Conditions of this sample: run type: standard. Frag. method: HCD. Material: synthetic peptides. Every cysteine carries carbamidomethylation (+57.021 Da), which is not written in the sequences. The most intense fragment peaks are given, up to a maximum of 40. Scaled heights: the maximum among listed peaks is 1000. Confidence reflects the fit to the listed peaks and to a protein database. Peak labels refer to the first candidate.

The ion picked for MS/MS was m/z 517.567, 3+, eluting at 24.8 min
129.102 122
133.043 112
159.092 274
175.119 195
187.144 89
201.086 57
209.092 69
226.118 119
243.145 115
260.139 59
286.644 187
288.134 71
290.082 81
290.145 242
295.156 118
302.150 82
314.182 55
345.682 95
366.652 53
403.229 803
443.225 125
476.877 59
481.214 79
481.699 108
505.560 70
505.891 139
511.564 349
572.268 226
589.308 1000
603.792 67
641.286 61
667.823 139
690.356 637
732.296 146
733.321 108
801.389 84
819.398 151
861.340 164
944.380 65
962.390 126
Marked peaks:
175.119 → y1
290.145 → y2
403.229 → y3
589.308 → y4
295.156 → y4^2
690.356 → y5
345.682 → y5^2
819.398 → y6
243.145 → b2
314.182 → b3
443.225 → b4
572.268 → b5
732.296 → b6
366.652 → b6^2
861.340 → b7
962.390 → b8
481.699 → b8^2
286.644 → y4-17^2
801.389 → y6-18
481.214 → y7-18^2
226.118 → b2-17
944.380 → b8-18
511.564 → prec-18^3
201.086 → internal-AE
260.139 → internal-TW-28
288.134 → internal-TW
290.082 → internal-EC
133.043 → imm(C(cam))
159.092 → imm(W)
Possible identities:
* NKAEECETWIDR, probability 98%
Mods: only the fixed ones | Molecular formula: C64H99N19O24S | Calculated mass: 1549.6831 Da | Intensity explained: 85% | Residues whose order the peaks leave open: N1-K2